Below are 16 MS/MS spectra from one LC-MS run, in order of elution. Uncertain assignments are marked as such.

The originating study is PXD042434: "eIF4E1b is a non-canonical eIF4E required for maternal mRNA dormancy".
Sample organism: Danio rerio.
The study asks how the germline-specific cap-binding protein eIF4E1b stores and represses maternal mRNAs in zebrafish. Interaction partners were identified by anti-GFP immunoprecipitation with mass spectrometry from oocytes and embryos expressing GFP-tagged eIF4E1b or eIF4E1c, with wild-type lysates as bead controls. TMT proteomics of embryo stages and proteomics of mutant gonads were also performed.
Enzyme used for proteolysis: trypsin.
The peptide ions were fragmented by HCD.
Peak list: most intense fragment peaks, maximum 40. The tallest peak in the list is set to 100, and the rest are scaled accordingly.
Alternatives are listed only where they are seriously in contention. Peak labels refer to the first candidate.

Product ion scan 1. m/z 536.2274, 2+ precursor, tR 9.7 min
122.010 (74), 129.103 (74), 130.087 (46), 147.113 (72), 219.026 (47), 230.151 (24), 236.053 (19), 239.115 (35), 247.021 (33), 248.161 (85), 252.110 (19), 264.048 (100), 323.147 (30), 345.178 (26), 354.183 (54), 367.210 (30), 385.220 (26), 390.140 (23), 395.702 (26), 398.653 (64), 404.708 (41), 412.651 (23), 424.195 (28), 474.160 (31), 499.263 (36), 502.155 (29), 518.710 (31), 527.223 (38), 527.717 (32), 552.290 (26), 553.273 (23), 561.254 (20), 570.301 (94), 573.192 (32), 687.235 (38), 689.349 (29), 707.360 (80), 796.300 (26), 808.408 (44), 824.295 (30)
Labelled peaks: 147.113 is y1 +K | 248.161 is y2 +T | 385.220 is y3 +H | 499.263 is y4 +N | 570.301 is y5 +A | 707.360 is y6 +H | 354.183 is y6(2+) | 808.408 is y7 +T | 404.708 is y7(2+) | 264.048 is b2 +C[+45.9877]N | 502.155 is b4 +TH | 573.192 is b5 +A | 687.235 is b6 +N | 824.295 is b7 +H | 412.651 is b7(2+) | 129.103 is y1-18 | 130.087 is y1-17 | 230.151 is y2-18 | 367.210 is y3-18 | 552.290 is y5-18 | 553.273 is y5-17 | 689.349 is y6-18 | 345.178 is y6-18(2+) | 395.702 is y7-18(2+) | 247.021 is b2-17 | 122.010 is a1 | 236.053 is a2 | 474.160 is a4 | 796.300 is a7 | 527.223 is prec-18(2+) | 527.717 is prec-17(2+) | 239.115 is TH internal | 252.110 is NH internal | 323.147 is HAN internal | 424.195 is NTHA internal
Top hit: C[+45.9877]NTHANHTK
P(correct): 90%

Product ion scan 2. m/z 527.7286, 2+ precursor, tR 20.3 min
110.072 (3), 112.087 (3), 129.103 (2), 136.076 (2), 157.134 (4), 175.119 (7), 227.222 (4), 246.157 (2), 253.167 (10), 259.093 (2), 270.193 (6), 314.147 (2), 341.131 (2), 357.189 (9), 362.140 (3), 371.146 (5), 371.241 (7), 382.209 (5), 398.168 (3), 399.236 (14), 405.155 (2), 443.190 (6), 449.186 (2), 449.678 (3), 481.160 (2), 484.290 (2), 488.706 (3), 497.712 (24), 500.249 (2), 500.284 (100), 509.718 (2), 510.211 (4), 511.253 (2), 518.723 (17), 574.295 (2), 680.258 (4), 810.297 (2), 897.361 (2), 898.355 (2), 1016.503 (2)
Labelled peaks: 175.119 is y1 +R | 246.157 is y2 +A | 574.295 is y5 +AQE | 481.160 is b4 | 680.258 is b6 +AQ | 357.189 is y3-18 | 157.134 is a2 | 518.723 is prec-18(2+) | 112.087 is immonium R-17
Top hit: ALEEAQEAR with a calcium ion in place of two protons (+37.947 Da) (unlocalised)
P(correct): 55%

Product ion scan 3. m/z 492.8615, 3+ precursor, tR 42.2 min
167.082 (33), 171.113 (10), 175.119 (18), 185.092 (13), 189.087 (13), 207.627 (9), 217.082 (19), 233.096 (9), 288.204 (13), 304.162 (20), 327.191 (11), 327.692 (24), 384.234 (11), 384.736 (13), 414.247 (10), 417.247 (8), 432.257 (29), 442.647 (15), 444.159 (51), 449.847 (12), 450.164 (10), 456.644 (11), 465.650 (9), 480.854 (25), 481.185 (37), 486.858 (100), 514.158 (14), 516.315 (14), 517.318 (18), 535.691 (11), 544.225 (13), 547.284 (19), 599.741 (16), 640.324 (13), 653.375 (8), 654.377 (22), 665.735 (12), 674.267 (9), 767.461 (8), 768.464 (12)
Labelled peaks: 432.257 is y3 +ERK | 547.284 is y4 +D | 544.225 is y8(2+) | 674.267 is y10(2+) +ME | 449.847 is y10(3+) | 665.735 is b10(2+) | 414.247 is y3-18 | 207.627 is y3-18(2+) | 599.741 is y9-18(2+) | 233.096 is a2 | 486.858 is prec-18(3+)
Top hit: EMEMELEDERK and a calcium ion in place of two protons (+37.947 Da), position not fixed by the fragments
P(correct): 90%

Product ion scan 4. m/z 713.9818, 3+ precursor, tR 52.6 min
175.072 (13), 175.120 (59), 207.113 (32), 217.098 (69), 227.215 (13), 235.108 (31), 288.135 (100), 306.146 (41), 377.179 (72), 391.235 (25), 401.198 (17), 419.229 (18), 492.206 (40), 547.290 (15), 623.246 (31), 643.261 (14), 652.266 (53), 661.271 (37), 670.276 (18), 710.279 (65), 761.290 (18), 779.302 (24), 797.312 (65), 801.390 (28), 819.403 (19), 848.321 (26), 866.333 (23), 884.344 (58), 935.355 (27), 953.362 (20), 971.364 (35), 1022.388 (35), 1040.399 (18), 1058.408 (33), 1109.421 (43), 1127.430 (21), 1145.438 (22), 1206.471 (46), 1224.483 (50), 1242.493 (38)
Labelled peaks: no ion series assigned
Top hit: not identified

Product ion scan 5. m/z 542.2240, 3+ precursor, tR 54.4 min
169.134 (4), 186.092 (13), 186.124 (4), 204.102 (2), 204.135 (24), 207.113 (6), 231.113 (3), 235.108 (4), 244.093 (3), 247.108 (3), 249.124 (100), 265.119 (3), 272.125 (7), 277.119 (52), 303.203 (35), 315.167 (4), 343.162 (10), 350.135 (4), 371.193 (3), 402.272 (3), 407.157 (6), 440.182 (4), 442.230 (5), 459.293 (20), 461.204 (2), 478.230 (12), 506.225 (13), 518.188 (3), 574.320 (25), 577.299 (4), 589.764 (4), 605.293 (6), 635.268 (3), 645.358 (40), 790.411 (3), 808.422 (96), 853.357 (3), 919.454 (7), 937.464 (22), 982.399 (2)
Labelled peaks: no ion series assigned
Top hit: no peptide assigned

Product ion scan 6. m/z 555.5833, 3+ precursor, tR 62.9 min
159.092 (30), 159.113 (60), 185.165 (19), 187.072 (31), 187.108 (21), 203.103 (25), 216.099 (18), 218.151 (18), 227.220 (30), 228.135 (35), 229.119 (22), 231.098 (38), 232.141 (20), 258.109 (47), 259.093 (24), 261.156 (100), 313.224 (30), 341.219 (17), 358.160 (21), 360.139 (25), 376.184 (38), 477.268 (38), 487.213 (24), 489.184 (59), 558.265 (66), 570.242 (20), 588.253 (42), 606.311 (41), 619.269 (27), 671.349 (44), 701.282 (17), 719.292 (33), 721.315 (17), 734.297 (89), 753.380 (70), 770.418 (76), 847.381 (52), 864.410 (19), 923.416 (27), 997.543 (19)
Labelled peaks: 261.156 is y2 +NK | 376.184 is y3 +N[+0.9840] | 619.269 is y5 +DQ | 734.297 is y6 +D | 847.381 is y7 +L | 231.098 is b2 +TE | 360.139 is b3 +E | 489.184 is b4 +E | 588.253 is b5 +V | 719.292 is b6 +M | 487.213 is y4-17 | 570.242 is b5-18 | 701.282 is b6-18 | 203.103 is a2 | 229.119 is EV internal | 259.093 is EE internal | 358.160 is EEV internal
Top hit: TEEEVMVLDDQN[+0.9840]NK
P(correct): 90%
Next best: TEEEVMVLDDQNN[+0.9840]K (confidence 10%)
The doubt is over which residue is modified.
Mods: deamidation on N12

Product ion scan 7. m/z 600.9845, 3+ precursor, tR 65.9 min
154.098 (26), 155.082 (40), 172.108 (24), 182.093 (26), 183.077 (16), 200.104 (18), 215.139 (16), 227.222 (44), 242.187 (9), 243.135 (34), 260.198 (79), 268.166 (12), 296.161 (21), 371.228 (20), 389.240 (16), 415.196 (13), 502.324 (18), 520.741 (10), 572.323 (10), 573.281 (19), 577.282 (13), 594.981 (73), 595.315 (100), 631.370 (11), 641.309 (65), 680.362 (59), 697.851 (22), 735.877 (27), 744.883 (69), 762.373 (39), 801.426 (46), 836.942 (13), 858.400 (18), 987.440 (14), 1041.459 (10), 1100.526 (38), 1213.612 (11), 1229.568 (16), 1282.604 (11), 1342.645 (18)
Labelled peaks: 260.198 is y2 +LK | 389.240 is y3 +E | 502.324 is y4 +I | 631.370 is y5 +Q[+0.9840] | 572.323 is y9(2+) | 680.362 is y11(2+) +SE | 744.883 is y12(2+) +E | 801.426 is y13(2+) +L | 836.942 is y14(2+) +A | 200.104 is b2 +QA | 242.187 is y2-18 | 371.228 is y3-18 | 735.877 is y12-18(2+) | 182.093 is b2-18 | 183.077 is b2-17 | 296.161 is b3-17 | 520.741 is b9-17(2+) | 577.282 is b10-17(2+) | 1282.604 is b11-17 | 641.309 is b11-18(2+) | 697.851 is b12-18(2+) | 762.373 is b13-18(2+) | 172.108 is a2 | 594.981 is prec-18(3+) | 595.315 is prec-17(3+) | 215.139 is LE-28 internal | 243.135 is LE internal
Top hit: QALESERNELQ[+0.9840]IELK
P(correct): 85%
Next best: QALESERN[+0.9840]ELQIELK (confidence 15%)
The doubt is over which residue is modified.
Mods: deamidation on Q11

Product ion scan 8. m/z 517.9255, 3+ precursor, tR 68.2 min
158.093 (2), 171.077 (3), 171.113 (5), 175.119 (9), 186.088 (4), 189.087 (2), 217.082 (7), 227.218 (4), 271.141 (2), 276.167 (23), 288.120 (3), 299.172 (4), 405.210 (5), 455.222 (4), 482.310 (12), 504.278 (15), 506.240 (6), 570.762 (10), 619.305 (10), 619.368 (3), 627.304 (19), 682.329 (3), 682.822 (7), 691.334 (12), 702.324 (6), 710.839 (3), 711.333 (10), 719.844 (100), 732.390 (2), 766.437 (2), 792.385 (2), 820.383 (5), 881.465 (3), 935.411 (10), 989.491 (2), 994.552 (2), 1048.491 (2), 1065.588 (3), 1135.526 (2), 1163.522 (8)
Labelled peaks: 175.119 is y1 +R | 276.167 is y2 +T | 405.210 is y3 +E | 504.278 is y4 +V | 619.305 is y5 +D | 732.390 is y6 +L | 989.491 is y8 +EQ | 570.762 is y9(2+) +E[+21.9819] | 627.304 is y10(2+) +L | 691.334 is y11(2+) +Q | 719.844 is y12(2+) +G | 171.113 is b2 +IG | 299.172 is b3 +Q | 820.383 is b7 | 1048.491 is b9 +LD | 158.093 is y1-17 | 682.329 is y11-18(2+) | 682.822 is y11-17(2+) | 710.839 is y12-18(2+) | 711.333 is y12-17(2+) | 792.385 is a7 | 186.088 is GQ internal
Top hit: IGQLEEQLDVETR plus a sodium ion in place of a proton (+21.982 Da), site not determined
P(correct): 90%

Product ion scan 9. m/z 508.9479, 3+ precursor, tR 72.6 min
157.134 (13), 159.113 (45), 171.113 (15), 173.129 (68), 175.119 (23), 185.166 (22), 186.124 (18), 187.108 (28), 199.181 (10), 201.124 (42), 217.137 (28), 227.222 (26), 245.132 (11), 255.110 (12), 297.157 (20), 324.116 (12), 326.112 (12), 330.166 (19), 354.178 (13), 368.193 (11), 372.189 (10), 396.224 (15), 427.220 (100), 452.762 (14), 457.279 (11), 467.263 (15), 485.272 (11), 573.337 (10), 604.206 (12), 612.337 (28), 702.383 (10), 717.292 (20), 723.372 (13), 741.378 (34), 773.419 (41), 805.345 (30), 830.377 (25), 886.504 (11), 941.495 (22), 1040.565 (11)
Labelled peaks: 330.166 is y3 +LT[-18.0106]D | 427.220 is y4 +P | 612.337 is y6 +GK | 741.378 is y7 +E | 941.495 is y9 +SL | 1040.565 is y10 +V | 171.113 is b2 +LG | 485.272 is b6 | 723.372 is y7-18 | 368.193 is b5-18 | 467.263 is b6-18 | 457.279 is a6
Top hit: LGGASVVSLEGKPLT[-18.0106]D
P(correct): 25%
Next best: LGGASVVSLEGKPLTD[-18.0106] (confidence 10%)
The doubt is over which residue is modified.

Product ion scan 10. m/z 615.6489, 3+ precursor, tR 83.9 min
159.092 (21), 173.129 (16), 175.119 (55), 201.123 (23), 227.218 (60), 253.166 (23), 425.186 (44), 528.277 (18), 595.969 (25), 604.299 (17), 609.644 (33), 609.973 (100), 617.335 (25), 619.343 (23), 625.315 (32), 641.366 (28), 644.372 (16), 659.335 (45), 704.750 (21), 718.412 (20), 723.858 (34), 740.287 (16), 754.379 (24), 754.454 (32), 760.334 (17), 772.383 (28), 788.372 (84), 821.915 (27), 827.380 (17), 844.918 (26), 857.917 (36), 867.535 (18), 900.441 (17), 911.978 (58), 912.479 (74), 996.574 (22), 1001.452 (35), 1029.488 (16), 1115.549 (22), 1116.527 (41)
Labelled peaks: 175.119 is y1 +R | 827.380 is y6 | 659.335 is y10(2+) | 723.858 is y11(2+) +E | 788.372 is y12(2+) +E | 528.277 is b4 | 641.366 is b5 +L | 754.454 is b6 +L | 867.535 is b7 +L | 754.379 is b12(2+) | 857.917 is y13-17(2+) | 253.166 is b2-17 | 609.644 is prec-18(3+) | 609.973 is prec-17(3+)
Top hit: LREELLLENFNNYR with a sodium ion in place of a proton (+21.982 Da); the site is not settled
P(correct): 90%

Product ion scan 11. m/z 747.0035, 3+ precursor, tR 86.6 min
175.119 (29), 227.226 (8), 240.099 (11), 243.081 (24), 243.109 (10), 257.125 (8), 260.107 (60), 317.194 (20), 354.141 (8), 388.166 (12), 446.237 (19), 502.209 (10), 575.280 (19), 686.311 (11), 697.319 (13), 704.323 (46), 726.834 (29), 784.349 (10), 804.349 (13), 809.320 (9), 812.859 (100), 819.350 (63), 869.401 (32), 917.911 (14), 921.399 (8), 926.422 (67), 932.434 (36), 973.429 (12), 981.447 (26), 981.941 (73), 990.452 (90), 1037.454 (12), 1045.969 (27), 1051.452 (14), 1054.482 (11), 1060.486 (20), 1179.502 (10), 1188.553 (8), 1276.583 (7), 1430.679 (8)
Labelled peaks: 175.119 is y1 +R | 317.194 is y3 +AA | 446.237 is y4 +E | 575.280 is y5 +E | 704.323 is y6 +E | 819.350 is y7 +D | 932.434 is y8 +L | 1060.486 is y9 +Q | 1188.553 is y10 +Q | 1430.679 is y12 +LE | 784.349 is y13(2+) +D[+21.9819] | 812.859 is y14(2+) +G | 869.401 is y15(2+) +I | 926.422 is y16(2+) +N | 990.452 is y17(2+) +Q | 1054.482 is y18(2+) +Q | 260.107 is b2 +MQ | 388.166 is b3 +Q | 502.209 is b4 +N | 809.320 is b7 +IGD[+21.9819] | 1051.452 is b9 +LE | 1179.502 is b10 +Q | 686.311 is y6-18 | 804.349 is y14-17(2+) | 917.911 is y16-17(2+) | 981.447 is y17-18(2+) | 981.941 is y17-17(2+) | 1045.969 is y18-17(2+) | 243.081 is b2-17 | 243.109 is QN internal | 257.125 is QQ internal
Top hit: MQQNIGDLEQQLDEEEAAR + a sodium ion in place of a proton (+21.982 Da) (site open)
P(correct): 90%

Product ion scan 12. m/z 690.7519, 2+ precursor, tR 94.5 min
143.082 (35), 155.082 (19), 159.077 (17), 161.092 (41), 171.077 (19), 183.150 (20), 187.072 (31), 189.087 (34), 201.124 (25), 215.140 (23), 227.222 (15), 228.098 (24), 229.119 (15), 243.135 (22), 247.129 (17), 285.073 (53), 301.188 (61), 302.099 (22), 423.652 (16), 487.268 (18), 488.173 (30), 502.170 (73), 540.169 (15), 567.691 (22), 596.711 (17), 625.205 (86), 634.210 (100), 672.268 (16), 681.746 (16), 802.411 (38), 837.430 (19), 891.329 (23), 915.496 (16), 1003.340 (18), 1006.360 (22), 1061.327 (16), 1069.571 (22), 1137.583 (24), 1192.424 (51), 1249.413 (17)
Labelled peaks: 247.129 is y2 +DI | 891.329 is y7 | 1006.360 is y8 +D | 1192.424 is y10 +GE | 189.087 is b2 +ST | 1003.340 is b9 | 1249.413 is b11 +MD | 229.119 is y2-18 | 171.077 is b2-18 | 228.098 is b3-18 | 161.092 is a2 | 681.746 is prec-18(2+) | 302.099 is GED internal
Top hit: STGEDAQFEMDI, carrying a calcium ion in place of two protons (+37.947 Da) at an undetermined site
P(correct): 90%

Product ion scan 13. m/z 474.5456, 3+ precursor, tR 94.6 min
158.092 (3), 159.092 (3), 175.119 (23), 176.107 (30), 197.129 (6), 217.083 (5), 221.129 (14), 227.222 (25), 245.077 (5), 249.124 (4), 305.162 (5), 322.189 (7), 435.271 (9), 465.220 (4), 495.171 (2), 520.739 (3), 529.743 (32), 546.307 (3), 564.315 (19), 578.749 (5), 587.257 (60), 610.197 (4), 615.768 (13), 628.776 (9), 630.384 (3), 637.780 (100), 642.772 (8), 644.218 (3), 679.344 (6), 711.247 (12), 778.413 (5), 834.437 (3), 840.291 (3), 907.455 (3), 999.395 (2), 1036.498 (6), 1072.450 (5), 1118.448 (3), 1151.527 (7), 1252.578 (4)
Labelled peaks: 175.119 is y1 +R | 322.189 is y2 +F | 435.271 is y3 +L | 564.315 is y4 +E | 679.344 is y5 +D | 778.413 is y6 +V | 465.220 is y7(2+) +E[+21.9819] | 529.743 is y8(2+) +E | 587.257 is y9(2+) +D | 637.780 is y10(2+) +T | 249.124 is b2 +FT | 644.218 is b5 +DEE[+21.9819] | 158.092 is y1-17 | 305.162 is y2-17 | 546.307 is y4-18 | 520.739 is y8-18(2+) | 578.749 is y9-17(2+) | 628.776 is y10-18(2+) | 221.129 is a2 | 217.083 is TD internal | 245.077 is DE internal | 495.171 is DEE[+21.9819]V internal
Top hit: FTDEEVDELFR, carrying a sodium ion in place of a proton (+21.982 Da) at an undetermined site
P(correct): 90%

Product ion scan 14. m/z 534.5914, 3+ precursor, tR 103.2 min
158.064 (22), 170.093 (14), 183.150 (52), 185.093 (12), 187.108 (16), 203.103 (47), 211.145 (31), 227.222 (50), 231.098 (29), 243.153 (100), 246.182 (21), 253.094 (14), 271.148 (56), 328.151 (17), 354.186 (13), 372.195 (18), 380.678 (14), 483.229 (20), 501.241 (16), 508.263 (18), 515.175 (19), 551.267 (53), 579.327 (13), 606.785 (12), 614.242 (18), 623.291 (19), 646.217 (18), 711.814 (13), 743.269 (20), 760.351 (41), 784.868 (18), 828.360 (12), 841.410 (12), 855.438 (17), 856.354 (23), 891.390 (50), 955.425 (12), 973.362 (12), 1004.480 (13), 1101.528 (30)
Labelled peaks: 246.182 is y2 +VK | 508.263 is y4 +C[+45.9877]I | 623.291 is y5 +D | 760.351 is y6 +H | 380.678 is y6(2+) | 891.390 is y7 +M | 1004.480 is y8 +I | 1101.528 is y9 +P | 551.267 is y9(2+) | 158.064 is b1 +[+26.0157]-M | 271.148 is b2 +L | 372.195 is b3 +T | 501.241 is b4 +E | 606.785 is y10-18(2+) | 354.186 is b3-18 | 483.229 is b4-18 | 243.153 is a2 | 183.150 is PI-28 internal | 203.103 is TE-28 internal | 211.145 is PI internal | 231.098 is TE internal | 253.094 is HD internal | 328.151 is TEP internal | 515.175 is HDC[+45.9877]I internal | 743.269 is PIMHDC[+45.9877] internal
Top hit: [+26.0157]-MLTEPIMHDC[+45.9877]IVK
P(correct): 35%

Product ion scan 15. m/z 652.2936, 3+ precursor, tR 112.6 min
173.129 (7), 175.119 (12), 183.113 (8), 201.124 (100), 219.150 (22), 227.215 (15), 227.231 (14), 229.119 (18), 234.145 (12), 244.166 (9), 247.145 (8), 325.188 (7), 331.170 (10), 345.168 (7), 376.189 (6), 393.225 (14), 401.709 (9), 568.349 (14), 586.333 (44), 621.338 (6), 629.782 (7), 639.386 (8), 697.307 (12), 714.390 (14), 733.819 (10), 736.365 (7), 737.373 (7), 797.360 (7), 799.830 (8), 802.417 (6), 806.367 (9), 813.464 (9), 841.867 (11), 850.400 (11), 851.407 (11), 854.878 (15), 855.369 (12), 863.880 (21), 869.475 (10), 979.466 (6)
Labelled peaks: 234.145 is y2 +SK | 806.367 is y14(2+) | 863.880 is y15(2+) +D | 229.119 is b2 +DL | 797.360 is y14-18(2+) | 854.878 is y15-18(2+) | 855.369 is y15-17(2+) | 201.124 is a2
Top hit: DLDTLSITFVDYGNESK with a calcium ion in place of two protons (+37.947 Da); the site is not settled
P(correct): 40%

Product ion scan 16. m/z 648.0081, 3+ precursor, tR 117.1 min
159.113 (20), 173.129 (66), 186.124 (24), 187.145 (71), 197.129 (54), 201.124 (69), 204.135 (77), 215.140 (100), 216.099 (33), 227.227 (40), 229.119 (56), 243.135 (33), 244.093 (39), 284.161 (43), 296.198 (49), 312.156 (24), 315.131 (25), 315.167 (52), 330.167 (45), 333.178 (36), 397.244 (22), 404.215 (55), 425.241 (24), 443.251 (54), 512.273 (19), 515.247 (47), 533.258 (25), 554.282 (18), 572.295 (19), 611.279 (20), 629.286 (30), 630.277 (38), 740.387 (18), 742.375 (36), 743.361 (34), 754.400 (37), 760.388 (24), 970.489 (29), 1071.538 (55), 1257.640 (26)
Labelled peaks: 204.135 is y2 +GK | 333.178 is y3 +E | 404.215 is y4 +A | 533.258 is y5 +E | 630.277 is y6 +N[-17.0265] | 743.361 is y7 +L | 970.489 is y9 +NL | 1071.538 is y10 +T | 1257.640 is y12 +SV | 215.140 is b2 +IT | 443.251 is b4 +VE | 186.124 is y2-18 | 315.167 is y3-18 | 515.247 is y5-18 | 197.129 is b2-18 | 296.198 is b3-18 | 425.241 is b4-18 | 754.400 is b7-18 | 187.145 is a2 | 173.129 is TV-28 internal | 201.124 is TV internal | 216.099 is TN internal | 229.119 is VE internal | 243.135 is EL internal | 312.156 is TVE-18 internal | 330.167 is TVE internal
Top hit: ITVELESVTNLLN[-17.0265]EAEGK
P(correct): 55%
Next best: ITVELESVTN[-17.0265]LLNEAEGK (confidence 15%)
The doubt is over which residue is modified.